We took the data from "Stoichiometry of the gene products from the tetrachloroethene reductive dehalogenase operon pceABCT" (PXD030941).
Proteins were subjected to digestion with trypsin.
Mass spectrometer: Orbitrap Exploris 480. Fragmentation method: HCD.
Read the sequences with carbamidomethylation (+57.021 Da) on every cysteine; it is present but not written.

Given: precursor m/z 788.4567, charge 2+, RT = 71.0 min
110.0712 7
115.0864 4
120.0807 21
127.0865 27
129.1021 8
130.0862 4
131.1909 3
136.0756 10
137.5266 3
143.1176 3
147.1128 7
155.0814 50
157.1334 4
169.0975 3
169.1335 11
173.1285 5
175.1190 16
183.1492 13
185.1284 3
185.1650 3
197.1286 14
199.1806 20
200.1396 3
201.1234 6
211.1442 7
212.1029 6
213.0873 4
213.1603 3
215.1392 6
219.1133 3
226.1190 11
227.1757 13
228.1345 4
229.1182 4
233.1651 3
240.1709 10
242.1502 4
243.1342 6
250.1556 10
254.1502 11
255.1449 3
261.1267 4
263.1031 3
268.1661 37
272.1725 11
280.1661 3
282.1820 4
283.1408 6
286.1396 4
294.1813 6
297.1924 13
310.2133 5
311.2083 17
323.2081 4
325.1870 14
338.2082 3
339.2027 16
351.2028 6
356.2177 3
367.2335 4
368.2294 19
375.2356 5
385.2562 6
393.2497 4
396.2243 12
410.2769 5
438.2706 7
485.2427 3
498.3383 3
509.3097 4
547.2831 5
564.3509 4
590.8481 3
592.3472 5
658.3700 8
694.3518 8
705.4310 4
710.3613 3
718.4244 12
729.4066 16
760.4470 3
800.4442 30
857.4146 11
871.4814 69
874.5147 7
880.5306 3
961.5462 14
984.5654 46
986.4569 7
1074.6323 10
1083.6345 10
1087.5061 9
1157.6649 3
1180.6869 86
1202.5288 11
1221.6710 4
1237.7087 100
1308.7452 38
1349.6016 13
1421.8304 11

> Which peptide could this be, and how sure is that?
  GPLAGPVIAAACILPR | confident

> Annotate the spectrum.
| m/z | ion |
|---|---|
| 175.1190 | y1 |
| 272.1725 | y2 |
| 385.2562 | y3 |
| 498.3383 | y4 |
| 658.3700 | y5 |
| 729.4066 | y6 |
| 800.4442 | y7 |
| 871.4814 | y8 |
| 984.5654 | y9 |
| 1083.6345 | y10 |
| 1180.6869 | y11 |
| 590.8481 | y11²⁺ |
| 1237.7087 | y12 |
| 1308.7452 | y13 |
| 1421.8304 | y14 |
| 155.0814 | b2 |
| 268.1661 | b3 |
| 339.2027 | b4 |
| 396.2243 | b5 |
| 592.3472 | b7 |
| 705.4310 | b8 |
| 255.1449 | y2-NH3 |
| 368.2294 | y3-NH3 |
| 250.1556 | b3-H2O |
| 127.0865 | a2 |
| 240.1709 | a3 |
| 311.2083 | a4 |
| 564.3509 | a7 |
| 157.1334 | LA-CO internal |
| 169.1335 | PV-CO internal |
| 183.1492 | PL-CO internal |
| 185.1284 | LA internal |
| 185.1650 | VI-CO internal |
| 197.1286 | PV internal |
| 199.1806 | IL-CO internal |
| 211.1442 | PL internal |
| 213.1603 | VI internal |
| 226.1190 | AGP internal |
| 227.1757 | IL internal |
| 242.1502 | LAG internal |
| 254.1502 | GPV internal |
| 282.1820 | PLA internal |
| 310.2133 | PVI internal |
| 325.1870 | AGPV internal |
| 367.2335 | GPVI internal |

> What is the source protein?
Ribonuclease HII (rnhB, A0A857DHQ4), residues 34 to 49.

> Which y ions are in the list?
y1, y2, y3, y4, y5, y6, y7, y8, y9, y10, y11, y12, y13 and y14.

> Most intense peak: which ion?
m/z 1237.7087 is identified as y12, representing the last 12 residues (GPVIAAACILPR), charge 1+.